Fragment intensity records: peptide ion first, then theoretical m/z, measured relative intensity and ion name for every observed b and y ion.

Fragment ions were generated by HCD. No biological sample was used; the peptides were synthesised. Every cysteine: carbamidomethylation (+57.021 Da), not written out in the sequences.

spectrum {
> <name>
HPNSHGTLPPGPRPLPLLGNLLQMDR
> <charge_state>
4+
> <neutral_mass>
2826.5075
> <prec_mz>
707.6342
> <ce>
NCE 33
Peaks
175.119  54 y1
235.119  25 b2
287.130  10 b5(2+)
315.641  23 b6(2+)
331.668  6 y5(2+)
366.165  71 b7(2+)
421.186  19 y3
422.707  20 b8(2+)
520.279  4 b15(3+)
549.245  42 y4
628.020  4 b18(3+)
635.353  6 y11(2+)
662.044  12 y18(3+)
662.329  57 y5
731.322  9 b7
775.413  17 y6
779.916  20 b15(2+)
844.406  32 b8
866.998  6 y15(2+)
884.984  29 b17(2+)
889.456  16 y7
895.509  17 y16(2+)
897.490  4 y25(3+)
941.526  10 b18(2+)
944.035  91 y17(2+)
946.477  39 y8
970.037  10 b19(2+)
992.562  100 y18(2+)
1059.562  13 y9
}

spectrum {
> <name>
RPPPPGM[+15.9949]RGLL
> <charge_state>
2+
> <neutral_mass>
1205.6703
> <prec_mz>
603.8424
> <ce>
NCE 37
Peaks
132.102  29 y1
254.161  100 b2
351.214  14 b3
428.739  57 y8(2+)
448.267  14 b4
453.242  29 b8(2+)
458.309  29 y4
477.266  43 y9(2+)
525.792  29 y10(2+)
538.295  14 b10(2+)
602.341  43 b6
749.376  14 b7
759.418  14 y7
856.471  43 y8
953.524  29 y9
1050.576  71 y10
}

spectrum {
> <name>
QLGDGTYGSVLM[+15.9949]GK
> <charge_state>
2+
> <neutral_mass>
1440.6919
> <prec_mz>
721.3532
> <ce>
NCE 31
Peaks
147.113  9 y1
204.134  45 y2
242.150  30 b2
299.171  9 b3
351.170  79 y3
414.198  4 b4
435.723  3 y8(2+)
464.254  59 y4
471.220  2 b5
486.247  3 y9(2+)
563.322  19 y5
572.267  2 b6
650.354  23 y6
657.324  3 y13(2+)
707.376  100 y7
870.439  75 y8
971.487  15 y9
1028.508  40 y10
1143.535  10 y11
1200.557  62 y12
1313.641  6 y13
}

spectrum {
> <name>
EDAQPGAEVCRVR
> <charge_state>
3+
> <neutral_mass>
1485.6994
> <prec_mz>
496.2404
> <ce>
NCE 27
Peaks
175.119  1 y1
245.077  3 b2
473.748  5 y8(2+)
522.274  100 y9(2+)
586.304  4 y10(2+)
621.822  10 y11(2+)
679.336  3 y12(2+)
}

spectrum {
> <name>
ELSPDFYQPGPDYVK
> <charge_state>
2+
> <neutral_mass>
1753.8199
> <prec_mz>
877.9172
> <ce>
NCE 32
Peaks
147.113  7 y1
243.134  11 b2
246.181  3 y2
330.166  3 b3
409.245  6 y3
621.324  9 y5
678.346  9 y6
713.338  5 y12(2+)
775.398  100 y7
903.457  3 y8
1066.520  13 y9
1213.589  7 y10
1328.616  5 y11
1425.668  11 y12
1512.701  3 y13
}

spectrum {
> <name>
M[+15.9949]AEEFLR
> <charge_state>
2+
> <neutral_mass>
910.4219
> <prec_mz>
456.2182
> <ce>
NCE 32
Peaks
175.119  57 y1
219.080  25 b2
288.203  29 y2
348.122  10 b3
435.271  46 y3
564.314  80 y4
693.357  100 y5
764.394  53 y6
}

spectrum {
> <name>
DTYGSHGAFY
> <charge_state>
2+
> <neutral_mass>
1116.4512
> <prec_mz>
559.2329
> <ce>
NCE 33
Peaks
182.081  100 y1
217.082  36 b2
329.150  31 y2
437.167  2 b4
451.196  6 y8(2+)
457.208  1 y4
594.267  15 y5
661.258  7 b6
681.299  6 y6
718.279  19 b7
738.321  32 y7
789.316  44 b8
901.384  35 y8
936.385  17 b9
}

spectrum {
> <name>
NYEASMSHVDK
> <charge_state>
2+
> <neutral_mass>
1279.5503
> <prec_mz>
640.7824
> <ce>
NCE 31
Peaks
147.113  8 y1
262.140  16 y2
278.114  60 b2
361.208  10 y3
402.189  2 y7(2+)
407.156  44 b3
437.708  4 y8(2+)
478.193  5 b4
498.267  16 y4
502.229  5 y9(2+)
565.225  1 b5
583.761  13 y10(2+)
585.299  26 y5
716.340  19 y6
803.372  58 y7
874.409  95 y8
920.357  2 b8
1003.451  100 y9
1019.425  2 b9
1134.452  2 b10
1166.515  4 y10
}

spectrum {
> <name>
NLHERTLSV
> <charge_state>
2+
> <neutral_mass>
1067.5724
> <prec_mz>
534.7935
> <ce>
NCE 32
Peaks
118.086  9 y1
205.118  18 y2
228.134  6 b2
318.202  2 y3
325.672  3 b5(2+)
365.193  12 b3
376.196  13 b6(2+)
421.230  100 y7(2+)
432.738  11 b7(2+)
476.254  12 b8(2+)
477.772  12 y8(2+)
494.236  2 b4
575.351  17 y5
650.337  3 b5
704.394  59 y6
751.385  8 b6
841.453  88 y7
864.469  8 b7
951.501  3 b8
954.537  3 y8
}

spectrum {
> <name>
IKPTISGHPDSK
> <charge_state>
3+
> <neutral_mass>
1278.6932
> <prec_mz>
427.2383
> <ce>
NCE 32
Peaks
147.113  11 y1
223.616  5 y4(2+)
234.145  83 y2
242.186  19 b2
292.145  1 y5(2+)
349.172  11 y3
364.172  6 y7(2+)
420.714  6 y8(2+)
446.225  100 y4
471.238  10 y9(2+)
519.764  43 y10(2+)
583.283  9 y5
583.812  3 y11(2+)
640.305  21 y6
727.337  75 y7
840.421  56 y8
941.469  47 y9
}